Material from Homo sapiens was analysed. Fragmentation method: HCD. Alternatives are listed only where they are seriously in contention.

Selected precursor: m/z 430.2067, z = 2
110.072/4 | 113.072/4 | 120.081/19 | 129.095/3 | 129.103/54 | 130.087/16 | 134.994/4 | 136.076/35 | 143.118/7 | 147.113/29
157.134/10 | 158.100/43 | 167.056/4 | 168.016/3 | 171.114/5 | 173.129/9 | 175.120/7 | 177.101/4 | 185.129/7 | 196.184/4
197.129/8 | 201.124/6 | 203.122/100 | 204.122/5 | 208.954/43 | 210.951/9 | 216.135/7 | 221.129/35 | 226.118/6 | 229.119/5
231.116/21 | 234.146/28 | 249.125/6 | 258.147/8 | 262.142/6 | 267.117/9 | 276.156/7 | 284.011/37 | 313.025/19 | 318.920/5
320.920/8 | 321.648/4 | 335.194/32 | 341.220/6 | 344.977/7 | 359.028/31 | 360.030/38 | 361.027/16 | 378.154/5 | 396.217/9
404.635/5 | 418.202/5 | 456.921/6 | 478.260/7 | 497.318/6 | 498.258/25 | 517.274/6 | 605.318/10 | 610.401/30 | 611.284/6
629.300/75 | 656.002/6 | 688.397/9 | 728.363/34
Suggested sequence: MVMYTSK [99%]
Modifications: none | Formula: C37H62N8O11S2 | Bond coverage: 6 of 6 | Protein: Pancreatic adenocarcinoma up-regulated factor (ZG16B, Q96DA0) | Position in protein: 97-103 | Organism: Homo sapiens
Interpreted peaks: 203.122 -> a2+ | 629.300 -> y5+ | 129.103 -> y1-H2O+ | 136.076 -> immonium Y | 728.363 -> y6+ | 335.194 -> y3+ | 147.113 -> y1+ | 234.146 -> y2+ | 498.258 -> y4+ | 231.116 -> b2+ | 130.087 -> y1-NH3+ | 216.135 -> y2-H2O+ | 611.284 -> y5-H2O+